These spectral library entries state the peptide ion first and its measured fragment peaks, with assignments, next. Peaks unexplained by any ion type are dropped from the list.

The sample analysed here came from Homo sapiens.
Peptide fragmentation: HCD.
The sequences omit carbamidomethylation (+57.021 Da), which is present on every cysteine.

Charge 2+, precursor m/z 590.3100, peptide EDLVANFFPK
120.081	19	Imm-F
129.102	11	y1-H2O
147.113	10	y1
186.087	5	int(AN)
201.123	3	int(DL-CO)
217.082	4	a2
226.154	5	y2-H2O
227.066	15	b2-H2O
229.118	3	int(DL)
244.166	52	y2
245.077	44	b2
262.119	4	int(NF)
285.158	3	int(VAN)
333.158	18	int(ANF)
340.150	10	b3-H2O
358.161	14	b3
374.211	5	y3-NH3
391.234	18	y3
439.218	11	b4-H2O
652.344	13	y5
723.382	100	y6
822.447	35	y7
935.541	13	y8
Certainty: 99%